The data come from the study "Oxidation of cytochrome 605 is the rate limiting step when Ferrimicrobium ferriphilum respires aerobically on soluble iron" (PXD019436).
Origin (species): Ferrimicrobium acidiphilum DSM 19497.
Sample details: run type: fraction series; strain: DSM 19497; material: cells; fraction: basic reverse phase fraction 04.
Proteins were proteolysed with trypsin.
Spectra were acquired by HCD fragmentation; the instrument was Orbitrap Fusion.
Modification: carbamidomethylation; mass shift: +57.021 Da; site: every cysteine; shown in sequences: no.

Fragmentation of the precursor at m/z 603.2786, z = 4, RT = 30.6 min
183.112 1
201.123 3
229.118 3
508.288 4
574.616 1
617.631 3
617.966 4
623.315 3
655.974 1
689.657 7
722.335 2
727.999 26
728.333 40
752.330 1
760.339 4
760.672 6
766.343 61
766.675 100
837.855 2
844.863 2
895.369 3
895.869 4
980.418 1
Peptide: IDDTDEERNREEWVDGIYR [secure]
Mods: none; Elemental formula: C101H152N30O39; Calculated monoisotopic mass: 2409.0833 Da; Share of listed intensity explained: 91%; From protein: Glutamate--tRNA ligase (gltX, A0A0D8FW12); Residues whose order the peaks leave open: E7-W13, I17-R19
Fragment assignments: 508.288 = y4 | 623.315 = y5 | 574.616 = y13³⁺ | 617.631 = y14³⁺ | 655.974 = y15³⁺ | 689.657 = y16³⁺ | 727.999 = y17³⁺ | 766.343 = y18³⁺ | 229.118 = b2 | 844.863 = b13²⁺ | 980.418 = b16²⁺ | 201.123 = a2 | 617.966 = y14³⁺+i | 728.333 = y17³⁺+i | 766.675 = y18³⁺+i